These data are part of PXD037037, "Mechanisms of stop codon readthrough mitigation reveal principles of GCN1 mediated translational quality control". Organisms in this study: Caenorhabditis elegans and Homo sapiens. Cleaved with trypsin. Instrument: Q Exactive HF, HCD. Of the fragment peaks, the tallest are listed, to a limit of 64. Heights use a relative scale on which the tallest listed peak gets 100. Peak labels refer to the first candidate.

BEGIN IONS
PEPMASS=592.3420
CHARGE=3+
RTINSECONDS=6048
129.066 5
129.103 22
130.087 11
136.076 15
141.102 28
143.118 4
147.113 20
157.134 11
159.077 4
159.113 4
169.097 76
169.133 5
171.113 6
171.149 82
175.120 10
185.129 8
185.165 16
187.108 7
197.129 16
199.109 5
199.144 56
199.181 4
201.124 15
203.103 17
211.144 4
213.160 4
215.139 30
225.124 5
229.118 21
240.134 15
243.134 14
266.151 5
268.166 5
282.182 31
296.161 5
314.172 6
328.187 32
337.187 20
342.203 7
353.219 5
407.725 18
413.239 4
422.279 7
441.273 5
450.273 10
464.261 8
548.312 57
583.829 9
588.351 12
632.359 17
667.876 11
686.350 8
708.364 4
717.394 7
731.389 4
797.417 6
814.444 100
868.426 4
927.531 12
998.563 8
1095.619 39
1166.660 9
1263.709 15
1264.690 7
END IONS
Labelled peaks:
mz,ion
129.103,y1-H2O+
130.087,y1-NH3+
141.102,int. AP-CO
147.113,y1+
157.134,int. IA-CO
169.097,int. AP
171.149,a2+
185.129,int. IA
199.144,b2+
201.124,int. VE-CO
211.144,int. LP
215.139,int. EI-CO
225.124,int. EI-H2O
229.118,int. VE
240.134,int. APA
243.134,int. EI
266.151,int. PAP
282.182,int. IAP
296.161,int. EIA-H2O
314.172,int. EIA
328.187,b3+
337.187,int. APAP
342.203,int. VEI
353.219,int. IAPA
407.725,y7++
413.239,int. VEIA
441.273,b4+
450.273,int. PAPAL
548.312,y10++
583.829,y11++
588.351,y5+
632.359,y12++
667.876,y13++
717.394,y6+
797.417,y7-NH3+
814.444,y7+
927.531,y8+
998.563,y9+
1095.619,y10+
1166.660,y11+
1263.709,y12+
Assignment: VVEIAPAPALPEGVREK
Conf.: 99%
Mods: none | Molecular formula: C80H135N21O24 | Calculated mass: 1773.9989 Da | Precursor error: +3.0 ppm | Matched intensity: 84% | Backbone bonds with an ion: 12 of 16 | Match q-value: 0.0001 | Species: Caenorhabditis elegans | Observed mass: 1774.004 Da | Stretches of unproven order: G13-E16